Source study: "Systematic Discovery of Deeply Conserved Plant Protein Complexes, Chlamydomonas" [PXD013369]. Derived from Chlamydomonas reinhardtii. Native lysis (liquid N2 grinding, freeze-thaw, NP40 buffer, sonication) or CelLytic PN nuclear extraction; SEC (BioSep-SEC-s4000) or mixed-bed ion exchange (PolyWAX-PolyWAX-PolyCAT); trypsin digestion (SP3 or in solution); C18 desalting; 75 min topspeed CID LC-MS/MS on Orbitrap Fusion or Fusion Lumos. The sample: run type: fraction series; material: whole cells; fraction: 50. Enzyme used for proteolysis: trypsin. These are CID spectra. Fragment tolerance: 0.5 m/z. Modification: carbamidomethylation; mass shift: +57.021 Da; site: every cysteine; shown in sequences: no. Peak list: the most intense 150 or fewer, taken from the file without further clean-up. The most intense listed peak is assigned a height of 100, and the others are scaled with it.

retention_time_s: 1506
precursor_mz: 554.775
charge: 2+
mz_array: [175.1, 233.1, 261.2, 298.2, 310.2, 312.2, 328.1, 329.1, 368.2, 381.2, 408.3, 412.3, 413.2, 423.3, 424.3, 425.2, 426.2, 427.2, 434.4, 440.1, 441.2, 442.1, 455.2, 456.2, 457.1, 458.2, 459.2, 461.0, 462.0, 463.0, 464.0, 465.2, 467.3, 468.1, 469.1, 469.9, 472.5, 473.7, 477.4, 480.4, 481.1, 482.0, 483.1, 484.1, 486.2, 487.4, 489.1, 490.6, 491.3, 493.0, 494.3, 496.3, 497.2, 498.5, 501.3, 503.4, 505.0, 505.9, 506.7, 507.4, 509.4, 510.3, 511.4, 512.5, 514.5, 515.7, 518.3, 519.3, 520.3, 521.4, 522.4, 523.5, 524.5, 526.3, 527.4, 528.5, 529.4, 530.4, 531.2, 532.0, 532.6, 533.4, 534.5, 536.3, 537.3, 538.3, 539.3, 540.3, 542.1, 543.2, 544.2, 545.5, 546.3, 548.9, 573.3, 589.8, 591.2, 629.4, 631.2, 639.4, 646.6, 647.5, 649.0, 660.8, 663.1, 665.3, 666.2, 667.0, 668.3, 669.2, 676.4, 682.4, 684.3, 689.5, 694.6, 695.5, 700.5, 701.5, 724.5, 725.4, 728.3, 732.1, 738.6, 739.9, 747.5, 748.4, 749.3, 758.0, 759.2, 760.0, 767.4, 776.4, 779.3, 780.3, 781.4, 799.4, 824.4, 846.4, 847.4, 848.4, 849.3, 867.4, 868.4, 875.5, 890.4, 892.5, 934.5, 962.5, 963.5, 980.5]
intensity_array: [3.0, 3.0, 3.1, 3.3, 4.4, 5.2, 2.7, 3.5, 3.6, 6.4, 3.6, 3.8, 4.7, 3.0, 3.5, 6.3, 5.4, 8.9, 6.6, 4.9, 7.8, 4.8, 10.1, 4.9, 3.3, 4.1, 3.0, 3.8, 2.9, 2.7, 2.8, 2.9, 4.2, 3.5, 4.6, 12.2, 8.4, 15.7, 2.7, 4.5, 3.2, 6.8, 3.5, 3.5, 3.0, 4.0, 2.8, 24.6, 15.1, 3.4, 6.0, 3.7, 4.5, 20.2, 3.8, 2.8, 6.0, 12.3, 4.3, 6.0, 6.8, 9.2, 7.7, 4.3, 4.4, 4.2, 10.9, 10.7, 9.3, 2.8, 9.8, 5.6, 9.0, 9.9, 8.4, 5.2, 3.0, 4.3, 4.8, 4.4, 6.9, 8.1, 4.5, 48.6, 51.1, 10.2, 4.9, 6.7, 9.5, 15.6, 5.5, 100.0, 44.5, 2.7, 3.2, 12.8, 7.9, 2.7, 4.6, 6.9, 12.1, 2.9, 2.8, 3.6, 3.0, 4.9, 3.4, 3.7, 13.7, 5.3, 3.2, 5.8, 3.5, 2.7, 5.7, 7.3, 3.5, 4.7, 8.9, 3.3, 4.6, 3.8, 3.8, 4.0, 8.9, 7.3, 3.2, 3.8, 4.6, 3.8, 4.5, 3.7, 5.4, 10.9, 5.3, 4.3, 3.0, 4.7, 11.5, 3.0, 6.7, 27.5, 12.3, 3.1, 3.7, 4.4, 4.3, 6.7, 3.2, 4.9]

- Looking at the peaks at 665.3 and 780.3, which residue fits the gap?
  A residue mass of 115.0, that of aspartate (D), matches the observed gap of 115.0.

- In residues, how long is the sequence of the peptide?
  Its length is 10 residues.

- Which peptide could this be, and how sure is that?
  GAISDFHAYK (prob. 99%)

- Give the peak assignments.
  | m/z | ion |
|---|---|
| 545.5 | prec-H2O++ |
| 867.4 | y7 |
| 868.4 | y7 M+1 |
| 780.3 | y6 |
| 518.3 | y4 |
| 526.3 | y9++ |
| 591.2 | b6 |
| 381.2 | y3 |
| 980.5 | y8 |
| 665.3 | y5 |
| 728.3 | b7 |
| 310.2 | y2 |
| 799.4 | b8 |
| 329.1 | b4 |
| 573.3 | b6-H2O |

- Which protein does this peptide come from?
  Uncharacterized protein (CHLRE_16g674515v5, A8J3B6), residues 190 to 199 (other genes whose proteins hold it: 1).